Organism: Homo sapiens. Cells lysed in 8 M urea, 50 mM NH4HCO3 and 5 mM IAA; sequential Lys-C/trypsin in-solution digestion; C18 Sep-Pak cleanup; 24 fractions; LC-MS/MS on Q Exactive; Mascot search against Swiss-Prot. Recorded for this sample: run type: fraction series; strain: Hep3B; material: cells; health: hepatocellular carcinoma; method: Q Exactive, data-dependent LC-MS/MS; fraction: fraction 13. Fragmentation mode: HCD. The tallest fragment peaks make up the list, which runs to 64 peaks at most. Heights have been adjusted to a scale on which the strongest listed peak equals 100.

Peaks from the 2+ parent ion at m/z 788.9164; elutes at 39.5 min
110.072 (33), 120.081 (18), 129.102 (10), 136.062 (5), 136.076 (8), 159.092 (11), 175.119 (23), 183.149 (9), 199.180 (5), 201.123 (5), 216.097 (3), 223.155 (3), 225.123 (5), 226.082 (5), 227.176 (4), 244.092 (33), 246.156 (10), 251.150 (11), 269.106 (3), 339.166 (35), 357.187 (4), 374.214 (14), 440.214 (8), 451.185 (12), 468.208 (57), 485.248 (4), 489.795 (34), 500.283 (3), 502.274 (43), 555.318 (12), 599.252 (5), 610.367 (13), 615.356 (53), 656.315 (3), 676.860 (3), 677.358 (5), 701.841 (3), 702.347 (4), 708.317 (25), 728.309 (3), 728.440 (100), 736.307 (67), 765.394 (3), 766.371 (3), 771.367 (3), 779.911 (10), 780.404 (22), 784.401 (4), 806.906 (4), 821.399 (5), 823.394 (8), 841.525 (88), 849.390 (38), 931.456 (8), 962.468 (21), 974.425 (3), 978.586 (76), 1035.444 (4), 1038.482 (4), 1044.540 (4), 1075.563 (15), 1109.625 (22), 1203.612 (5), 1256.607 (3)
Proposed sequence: (pyro)-QINEMHLLIQQAR, confident, 99%
PTMs: cyclisation to pyroglutamate on the N-terminus; Calculated monoisotopic mass: 1575.8191 Da; Protein: Exosome complex component 10 (EXOSC10, Q01780); Position in protein: 565-577; Precursor neutral mass: 1575.818 Da
Peak labels: Imm-H 110.072 | y1 175.119 | internal LL-CO 199.180 | internal NE-CO 216.097 | internal HL-CO 223.155 | b2 225.123 | internal NE-H2O 226.082 | internal LL 227.176 | internal NE 244.092 | y2 246.156 | internal HL 251.150 | internal MH 269.106 | b3 339.166 | y3-NH3 357.187 | y3 374.214 | a4 440.214 | b4-NH3 451.185 | b4 468.208 | y4-NH3 485.248 | y8++ 489.795 | y4 502.274 | y9++ 555.318 | b5 599.252 | y5 615.356 | y11++ 676.860 | y11++ M+1 677.358 | a6 708.317 | y6 728.440 | b6 736.307 | precursor-H2O++ 779.911 | precursor-NH3++ 780.404 | a7 821.399 | y7 841.525 | b7 849.390 | b8 962.468 | y8 978.586 | b9 1075.563 | y9 1109.625 | b10 1203.612